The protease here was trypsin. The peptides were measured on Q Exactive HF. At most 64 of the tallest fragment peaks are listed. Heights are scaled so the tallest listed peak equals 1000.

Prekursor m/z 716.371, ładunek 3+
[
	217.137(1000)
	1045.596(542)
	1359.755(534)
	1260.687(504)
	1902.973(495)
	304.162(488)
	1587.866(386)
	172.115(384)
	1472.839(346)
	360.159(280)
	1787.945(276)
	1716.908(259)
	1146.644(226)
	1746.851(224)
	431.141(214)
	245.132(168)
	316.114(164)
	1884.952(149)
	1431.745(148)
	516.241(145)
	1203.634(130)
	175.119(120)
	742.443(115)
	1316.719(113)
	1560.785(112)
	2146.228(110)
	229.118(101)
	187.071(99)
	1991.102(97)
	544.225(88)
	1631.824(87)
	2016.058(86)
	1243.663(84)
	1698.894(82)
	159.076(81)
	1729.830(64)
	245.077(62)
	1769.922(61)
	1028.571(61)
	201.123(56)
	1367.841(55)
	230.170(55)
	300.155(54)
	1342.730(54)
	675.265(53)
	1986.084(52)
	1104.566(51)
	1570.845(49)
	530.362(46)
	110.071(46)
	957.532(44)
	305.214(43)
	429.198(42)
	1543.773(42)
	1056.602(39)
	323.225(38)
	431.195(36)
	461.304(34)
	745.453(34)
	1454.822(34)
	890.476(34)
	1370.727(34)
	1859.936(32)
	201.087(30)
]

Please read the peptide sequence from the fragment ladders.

With m/z 716.371 and charge 3+, the precursor has a neutral mass of 2146.091 Da.

y series, reading in from the C-terminus, initial value water plus a proton (19.018):
y1 175.119: +156.101 = R
y2 304.162: +129.043 = E
y4 516.241: +212.079 = a gap that may be D + P (this step gives no order)
y6 1045.596: +529.355 = a gap that may be K(+304.21) + P (this step gives no order)
y7 1146.644: +101.048 = T
y8 1260.687: +114.043 = N
y9 1359.755: +99.068 = V
y10 1472.839: +113.084 = L/I
y11 1587.866: +115.027 = D
y12 1716.908: +129.042 = E
y13 1787.945: +71.037 = A
y14 1902.973: +115.028 = D
y15 2016.058: +113.085 = L/I
From the last y ion to the whole peptide (MH+): 131.04 = M

b-ion ladder, read starting at the N-terminus, from a single proton (1.007):
b2 245.132: +244.125 = a gap that may be F + P, or L/I + M (this step gives no order)
b3 360.159: +115.027 = D
b4 431.195: +71.036 = A
b6 675.265: +244.070 = a gap that may be D + E, or M(+15.99) + P (this step gives no order)

Sequence with mass gaps: MLDAEDLVNT{529.355}{212.079}ER. I and L are not distinguished.

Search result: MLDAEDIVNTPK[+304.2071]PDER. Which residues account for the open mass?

Gap 529.355 -> PK[+304.2071] (529.355)
Gap 212.079 -> PD (212.080)
The peptide's calculated mass is 2146.090 Da.

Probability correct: 99%
Identified fragments:
  175.119 y_1
  304.162 y_2
  516.241 y_4
  1045.596 y_6
  1146.644 y_7
  1260.687 y_8
  1359.755 y_9
  1472.839 y_10
  1587.866 y_11
  1716.908 y_12
  1787.945 y_13
  1902.973 y_14
  2016.058 y_15
  245.132 b_2
  360.159 b_3
  431.195 b_4
  675.265 b_6
  1028.571 y_6-NH3
  1243.663 y_8-NH3
  1342.730 y_9-NH3
  1454.822 y_10-H2O
  1570.845 y_11-NH3
  1698.894 y_12-H2O
  1769.922 y_13-H2O
  1884.952 y_14-H2O
  217.137 a_2
  159.076 internal DA-CO
  187.071 internal DA
  201.087 internal AE
  201.123 internal LD-CO
  229.118 internal LD
  245.077 internal ED
  300.155 internal LDA
  316.114 internal DAE
  429.198 internal LDAE
  431.141 internal DAED
  530.362 internal PK[+304.2071]
  742.443 internal PK[+304.2071]PD
  745.453 internal NTPK[+304.2071]
  305.214 whole tag